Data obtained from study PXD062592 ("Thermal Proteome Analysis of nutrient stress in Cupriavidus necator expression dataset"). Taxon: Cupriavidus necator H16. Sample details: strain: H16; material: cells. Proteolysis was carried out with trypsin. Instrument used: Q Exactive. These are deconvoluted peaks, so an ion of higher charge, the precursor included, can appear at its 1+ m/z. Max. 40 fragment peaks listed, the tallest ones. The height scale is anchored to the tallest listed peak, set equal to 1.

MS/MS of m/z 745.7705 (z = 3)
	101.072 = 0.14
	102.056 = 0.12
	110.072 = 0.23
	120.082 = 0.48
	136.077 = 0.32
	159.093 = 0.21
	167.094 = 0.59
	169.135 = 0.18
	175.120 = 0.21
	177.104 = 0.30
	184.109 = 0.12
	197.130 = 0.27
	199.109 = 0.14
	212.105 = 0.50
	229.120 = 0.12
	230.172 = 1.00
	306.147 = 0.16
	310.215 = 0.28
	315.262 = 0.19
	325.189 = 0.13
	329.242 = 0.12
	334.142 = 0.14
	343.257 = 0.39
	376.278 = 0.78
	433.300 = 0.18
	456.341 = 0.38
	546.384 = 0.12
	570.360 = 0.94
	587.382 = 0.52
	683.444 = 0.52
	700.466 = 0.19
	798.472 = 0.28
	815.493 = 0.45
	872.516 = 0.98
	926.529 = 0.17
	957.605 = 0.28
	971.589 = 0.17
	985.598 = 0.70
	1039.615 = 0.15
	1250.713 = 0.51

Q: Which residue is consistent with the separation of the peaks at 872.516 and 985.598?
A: The spacing comes out at 113.082. That corresponds to leucine or isoleucine (L/I), residue mass 113.084.

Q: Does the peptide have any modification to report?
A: Yes, report a TMT 6/10/11-plex tag on the N-terminus, carbamidomethylation on H14 and a TMT 6/10/11-plex tag on K15.

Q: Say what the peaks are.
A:
376.278 → y1 +K(tmt)
570.360 → y2 +H(cam)
683.444 → y3 +L
798.472 → y4 +D
926.529 → y5 +Q
1039.615 → y6 +L
1250.713 → y8 +PN
343.257 → b1 +(tmt)-I
456.341 → b2 +L
587.382 → b3 +M
700.466 → b4 +L
815.493 → b5 +D
872.516 → b6 +G
985.598 → b7 +L
315.262 → a1
957.605 → a7
184.109 → internal PN-CO
212.105 → internal PN
229.120 → internal LD
325.189 → internal LPN
101.072 → imm. Q
110.072 → imm. H
230.172 → whole tag

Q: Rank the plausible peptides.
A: {"(tmt)-ILMLDGLPNLQDLH(cam)K(tmt)": "probable, 90%"}

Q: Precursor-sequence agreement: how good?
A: The theoretical value, m/z 745.7694, yields a relative error of +1.5 ppm.

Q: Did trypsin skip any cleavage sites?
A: The peptide contains none.

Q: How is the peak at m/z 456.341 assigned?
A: That's b2 at m/z 456.341, in other words the first 2 residues (IL), charge 1+.